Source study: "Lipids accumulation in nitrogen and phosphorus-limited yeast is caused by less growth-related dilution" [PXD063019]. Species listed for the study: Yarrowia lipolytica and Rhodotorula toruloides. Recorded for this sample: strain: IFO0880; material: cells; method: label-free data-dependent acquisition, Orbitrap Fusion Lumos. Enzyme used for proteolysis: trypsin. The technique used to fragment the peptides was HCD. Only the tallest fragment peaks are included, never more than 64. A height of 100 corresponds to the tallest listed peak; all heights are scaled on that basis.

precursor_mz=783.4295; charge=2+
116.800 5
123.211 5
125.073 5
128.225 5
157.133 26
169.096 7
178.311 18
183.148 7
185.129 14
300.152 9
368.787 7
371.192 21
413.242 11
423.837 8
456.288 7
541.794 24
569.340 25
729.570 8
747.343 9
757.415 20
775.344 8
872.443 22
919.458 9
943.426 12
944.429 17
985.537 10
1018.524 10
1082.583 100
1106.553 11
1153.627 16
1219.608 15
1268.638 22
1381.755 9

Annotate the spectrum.
m/z 157.133: a2
m/z 169.096: int. AP
m/z 185.129: b2
m/z 413.242: b4
m/z 541.794: y10²⁺
m/z 569.340: y5
m/z 757.415: y7
m/z 872.443: y8
m/z 985.537: y9
m/z 1082.583: y10
m/z 1153.627: y11
m/z 1268.638: y12
m/z 1381.755: y13

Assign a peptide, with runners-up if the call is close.
AILDAPIDSTPPTVR 0.99

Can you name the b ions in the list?
b2 and b4.

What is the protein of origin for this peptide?
Alpha/Beta hydrolase fold (FGENESH: predicted gene_9.254, A0A0K3CK31, Rhodotorula toruloides), residues 189 to 203.